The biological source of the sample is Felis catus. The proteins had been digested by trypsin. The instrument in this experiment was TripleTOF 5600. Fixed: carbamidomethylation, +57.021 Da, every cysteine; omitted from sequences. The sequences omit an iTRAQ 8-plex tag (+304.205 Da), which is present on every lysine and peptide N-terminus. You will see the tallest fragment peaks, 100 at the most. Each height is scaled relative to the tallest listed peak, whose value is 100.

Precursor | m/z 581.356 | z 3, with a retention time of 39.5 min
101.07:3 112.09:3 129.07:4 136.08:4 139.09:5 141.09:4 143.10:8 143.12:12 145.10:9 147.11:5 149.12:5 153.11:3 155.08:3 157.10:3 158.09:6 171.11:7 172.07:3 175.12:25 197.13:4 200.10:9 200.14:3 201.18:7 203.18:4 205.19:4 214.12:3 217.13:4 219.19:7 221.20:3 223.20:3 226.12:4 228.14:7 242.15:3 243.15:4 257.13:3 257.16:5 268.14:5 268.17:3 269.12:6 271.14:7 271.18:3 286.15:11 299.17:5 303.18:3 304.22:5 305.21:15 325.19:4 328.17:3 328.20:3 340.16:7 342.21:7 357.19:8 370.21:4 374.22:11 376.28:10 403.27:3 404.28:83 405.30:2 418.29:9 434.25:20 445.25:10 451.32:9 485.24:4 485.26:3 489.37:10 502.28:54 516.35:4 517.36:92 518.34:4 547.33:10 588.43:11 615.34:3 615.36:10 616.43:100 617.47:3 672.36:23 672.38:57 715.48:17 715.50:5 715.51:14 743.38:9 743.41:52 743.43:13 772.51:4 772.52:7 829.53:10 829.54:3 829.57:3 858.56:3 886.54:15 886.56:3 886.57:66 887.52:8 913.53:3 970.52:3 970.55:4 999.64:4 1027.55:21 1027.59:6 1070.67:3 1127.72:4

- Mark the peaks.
  imm(Q) 101.07
imm(R-NH3) 112.09
int AG 129.07
int GI-CO 143.12
int VG 157.10
y1-NH3 158.09
int GI 171.11
y1 175.12
int AQ 200.10
int VGG 214.12
int GGI 228.14
int GIA 242.15
int AAQ 271.14
y2-NH3 286.15
int GGIA 299.17
y2 303.18
intact tag 305.21
y3-NH3 357.19
y3 374.22
a1 376.28
b1 404.28
y4 445.25
y5-NH3 485.24
a2 489.37
y5 502.28
b2 517.36
a3 588.43
y6 615.36
b3 616.43
y7 672.38
b4 715.50
y8 743.41
b5 772.52
b6 829.54
b7 886.57
y10 913.53
y11 970.55
b8 999.64
y12 1027.55
b9 1070.67
b10 1127.72

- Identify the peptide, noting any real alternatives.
  VLVVGGGIAGLGAAQR
Reliability: 99%

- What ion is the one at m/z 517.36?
  m/z: 517.36 | Ion: b2 | Description: the first 2 residues (VL), charge 1+

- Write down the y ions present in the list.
  y1, y2, y3, y4, y5, y6, y7, y8, y10, y11 and y12.

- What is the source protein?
  Amine oxidase domain-containing protein (PAOX, A0ABI7X9X9), residues 17 to 32.

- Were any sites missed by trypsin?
  Missed sites: 0.